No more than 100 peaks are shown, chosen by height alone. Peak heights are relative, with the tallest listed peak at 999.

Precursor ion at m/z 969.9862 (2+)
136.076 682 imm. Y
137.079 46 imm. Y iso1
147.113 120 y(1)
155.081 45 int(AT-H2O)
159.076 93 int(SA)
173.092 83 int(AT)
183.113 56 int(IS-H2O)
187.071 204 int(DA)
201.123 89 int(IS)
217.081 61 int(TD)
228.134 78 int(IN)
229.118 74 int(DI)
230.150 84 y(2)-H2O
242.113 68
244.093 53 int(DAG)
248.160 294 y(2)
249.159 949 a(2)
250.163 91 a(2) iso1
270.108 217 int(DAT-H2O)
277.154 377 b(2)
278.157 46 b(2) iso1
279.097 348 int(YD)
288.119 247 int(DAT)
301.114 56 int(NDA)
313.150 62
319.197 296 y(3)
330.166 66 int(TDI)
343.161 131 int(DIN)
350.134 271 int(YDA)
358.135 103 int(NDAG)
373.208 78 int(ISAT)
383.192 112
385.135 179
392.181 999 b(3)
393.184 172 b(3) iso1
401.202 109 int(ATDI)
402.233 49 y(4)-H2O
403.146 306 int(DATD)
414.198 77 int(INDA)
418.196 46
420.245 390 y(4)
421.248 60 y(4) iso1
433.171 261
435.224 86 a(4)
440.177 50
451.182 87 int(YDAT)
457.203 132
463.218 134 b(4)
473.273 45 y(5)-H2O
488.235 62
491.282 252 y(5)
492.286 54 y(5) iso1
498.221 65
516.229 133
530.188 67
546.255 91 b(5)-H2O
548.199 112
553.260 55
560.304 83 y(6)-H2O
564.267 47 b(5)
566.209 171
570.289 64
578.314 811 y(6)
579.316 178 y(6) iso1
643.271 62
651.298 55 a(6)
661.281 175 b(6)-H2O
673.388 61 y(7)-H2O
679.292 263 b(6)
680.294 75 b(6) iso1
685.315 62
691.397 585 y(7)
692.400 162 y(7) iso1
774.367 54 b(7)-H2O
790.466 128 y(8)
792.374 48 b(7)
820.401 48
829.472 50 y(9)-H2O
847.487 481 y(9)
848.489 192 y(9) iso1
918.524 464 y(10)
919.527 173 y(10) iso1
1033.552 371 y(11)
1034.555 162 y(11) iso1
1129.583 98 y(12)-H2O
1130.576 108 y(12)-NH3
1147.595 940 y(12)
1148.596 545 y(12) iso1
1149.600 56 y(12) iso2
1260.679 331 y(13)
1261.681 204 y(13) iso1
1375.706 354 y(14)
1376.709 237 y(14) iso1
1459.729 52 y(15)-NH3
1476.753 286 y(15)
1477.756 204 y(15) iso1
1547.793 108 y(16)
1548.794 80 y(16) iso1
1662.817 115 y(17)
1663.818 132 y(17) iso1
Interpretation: IYDATDINDAGVISATATK
Confidence: very strong, 99%
PTMs: none
Mass error: -0.2 ppm
Matched intensity: 90%
Bond coverage: 17 of 18
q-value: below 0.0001
From protein: Exported protein (VSAL_I1554, B6ELS1)
Residues: 454-472
Protein's organism: Aliivibrio salmonicida
Residues whose order the peaks leave open: I1-Y2

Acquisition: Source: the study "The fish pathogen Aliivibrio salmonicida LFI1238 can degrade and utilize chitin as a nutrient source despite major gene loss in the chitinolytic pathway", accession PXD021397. Sample origin: Aliivibrio salmonicida LFI1238. Sample details: strain: LFI1238; medium: minimal medium with 1% beta-chitin as sole carbon source; time: mid-exponential phase. Proteolysis: trypsin. The instrument in this experiment was Q Exactive; ions were fragmented by HCD.